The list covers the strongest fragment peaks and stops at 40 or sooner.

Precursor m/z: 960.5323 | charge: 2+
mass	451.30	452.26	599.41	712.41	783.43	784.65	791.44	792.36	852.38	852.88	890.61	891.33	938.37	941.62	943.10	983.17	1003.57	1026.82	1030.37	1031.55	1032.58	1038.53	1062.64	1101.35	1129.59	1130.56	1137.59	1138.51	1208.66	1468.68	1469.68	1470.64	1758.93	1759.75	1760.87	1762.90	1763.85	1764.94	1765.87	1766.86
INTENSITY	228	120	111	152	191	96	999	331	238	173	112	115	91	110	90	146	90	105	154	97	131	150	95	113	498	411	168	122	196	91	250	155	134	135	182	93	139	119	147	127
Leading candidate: [TMTpro]-FFLASC[Carbamidomethyl]VPGADK[TMTpro] (prob. 99%)
Modified residues: a TMTpro tag on the N-terminus, carbamidomethylation on C6 and a TMTpro tag on K12
Chemical formula: C76[13C]14H140N16[15N]4O23S
Explained intensity: 66%
Bonds covered: 7 of 11
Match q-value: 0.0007
Taxon: Macaca mulatta
Neutral mass: 1919.050 Da
Fragment matches: 451.30 = y1; 452.26 = b1; 599.41 = b2; 712.41 = b3; 783.43 = b4; 791.44 = y5; 792.36 = y5 13C; 852.38 = b5-H2O; 890.61 = y6; 1030.37 = b6; 1031.55 = b6 13C; 1032.58 = y7-H2O; 1129.59 = b7; 1130.56 = b7 13C; 1137.59 = y8; 1138.51 = y8 13C; 1208.66 = y9 or b8-H2O; 1468.68 = y11; 1469.68 = b11; 1470.64 = b11 13C

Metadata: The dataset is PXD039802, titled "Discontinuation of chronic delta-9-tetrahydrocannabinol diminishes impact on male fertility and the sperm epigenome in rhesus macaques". Origin (species): Macaca mulatta. Experimental condition: run type: fraction series; material: seminal fluid; mixed conditions: pre-THC, moderate THC, heavy THC and post-discontinuation samples plus pooled reference. Digestion protease: trypsin. These spectra were measured on Orbitrap Fusion. Fragment masses are of low resolution, good to about 0.5 m/z.